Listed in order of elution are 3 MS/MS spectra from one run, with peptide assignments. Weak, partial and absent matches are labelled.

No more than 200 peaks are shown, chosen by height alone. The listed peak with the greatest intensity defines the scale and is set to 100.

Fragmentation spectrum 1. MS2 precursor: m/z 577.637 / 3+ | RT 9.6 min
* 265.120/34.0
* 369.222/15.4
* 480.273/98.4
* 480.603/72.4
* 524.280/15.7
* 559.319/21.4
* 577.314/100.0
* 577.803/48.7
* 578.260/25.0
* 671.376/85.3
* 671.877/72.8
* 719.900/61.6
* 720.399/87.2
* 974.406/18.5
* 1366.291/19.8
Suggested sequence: EYPPERPVHKEPPR
Probability: 0.85
Molecular formula: C78H119N23O22
Theoretical neutral mass: 1729.8900 Da
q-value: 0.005
Protein: 4Fe-4S dicluster domain-containing protein (SAMN02745219_03545, A0A1M6MWH4)
Stretches of unproven order: E1-Y2, P4-R6, P7-E11, P12-R14
Assigned peaks: a2 = 265.120, y3 = 369.222, y8++ = 480.273, int PPERP = 577.314, y11++ = 671.376, y11++ iso1 = 671.877, y12++ = 719.900, y12++ iso1 = 720.399

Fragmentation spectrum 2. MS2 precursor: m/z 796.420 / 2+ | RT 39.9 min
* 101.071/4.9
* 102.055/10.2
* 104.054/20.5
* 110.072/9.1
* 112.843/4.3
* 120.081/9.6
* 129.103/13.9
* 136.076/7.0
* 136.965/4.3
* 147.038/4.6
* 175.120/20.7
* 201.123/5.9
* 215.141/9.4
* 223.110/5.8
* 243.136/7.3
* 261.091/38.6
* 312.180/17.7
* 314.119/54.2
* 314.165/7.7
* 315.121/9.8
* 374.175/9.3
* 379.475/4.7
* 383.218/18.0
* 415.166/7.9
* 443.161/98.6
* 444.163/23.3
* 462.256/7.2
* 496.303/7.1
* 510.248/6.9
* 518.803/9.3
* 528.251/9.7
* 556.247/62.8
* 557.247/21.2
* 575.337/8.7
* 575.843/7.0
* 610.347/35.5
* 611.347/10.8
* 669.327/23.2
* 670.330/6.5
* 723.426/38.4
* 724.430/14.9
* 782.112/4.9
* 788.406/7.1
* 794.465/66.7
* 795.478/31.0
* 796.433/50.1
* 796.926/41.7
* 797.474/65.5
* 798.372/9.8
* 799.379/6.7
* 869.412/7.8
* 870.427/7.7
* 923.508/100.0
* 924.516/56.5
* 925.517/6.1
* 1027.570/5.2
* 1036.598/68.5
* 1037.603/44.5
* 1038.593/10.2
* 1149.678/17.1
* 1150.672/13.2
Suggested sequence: unassigned

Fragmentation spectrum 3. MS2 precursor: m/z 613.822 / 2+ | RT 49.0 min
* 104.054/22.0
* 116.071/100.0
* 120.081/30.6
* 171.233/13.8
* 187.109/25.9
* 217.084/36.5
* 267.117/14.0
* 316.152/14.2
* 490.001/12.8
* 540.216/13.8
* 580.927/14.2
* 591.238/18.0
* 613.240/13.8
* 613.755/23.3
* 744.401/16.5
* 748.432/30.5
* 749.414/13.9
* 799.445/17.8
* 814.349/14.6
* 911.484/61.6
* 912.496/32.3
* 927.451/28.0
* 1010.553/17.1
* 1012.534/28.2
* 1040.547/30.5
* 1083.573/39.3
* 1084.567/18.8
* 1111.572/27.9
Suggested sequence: unassigned

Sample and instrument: The sample was taken from Desulfofundulus sp. TPOSR. Conditions of this sample: strain: TPOSR (DSM 110707); genome: GCF_011393055.1; material: cells; treatment: lactate (20 mM) as electron donor; time: mid-exponential phase. Protein digestion was performed with trypsin. Instrument and fragmentation method: Orbitrap Exploris 480, HCD.